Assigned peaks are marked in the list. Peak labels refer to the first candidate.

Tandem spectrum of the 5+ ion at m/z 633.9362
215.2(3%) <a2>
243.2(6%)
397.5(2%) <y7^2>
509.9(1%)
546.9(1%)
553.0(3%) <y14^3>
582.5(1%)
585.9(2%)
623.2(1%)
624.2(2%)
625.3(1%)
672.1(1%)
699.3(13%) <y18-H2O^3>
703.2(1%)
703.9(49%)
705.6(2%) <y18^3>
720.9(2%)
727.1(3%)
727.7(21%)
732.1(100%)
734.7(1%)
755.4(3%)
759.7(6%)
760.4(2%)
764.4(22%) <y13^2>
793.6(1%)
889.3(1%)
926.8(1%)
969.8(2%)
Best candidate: IELPREQWTELDEDKLYLTPHVEAIK
How sure: 90%
Modified residues: none
Molecular formula: C144H225N35O45
Calculated mass: 3164.6394 Da
Precursor neutral mass: 3164.645 Da

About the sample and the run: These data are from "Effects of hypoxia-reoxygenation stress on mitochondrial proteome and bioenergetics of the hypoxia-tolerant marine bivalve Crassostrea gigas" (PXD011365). The sample material stems from Magallana gigas. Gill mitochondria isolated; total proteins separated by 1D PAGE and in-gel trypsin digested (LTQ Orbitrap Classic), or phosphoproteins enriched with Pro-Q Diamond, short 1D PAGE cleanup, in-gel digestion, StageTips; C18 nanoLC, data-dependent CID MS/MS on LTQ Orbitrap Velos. Experimental condition: material: gill mitochondria. Digested with trypsin. Dissociation method: CID. Fragment tolerance: 0.5 m/z.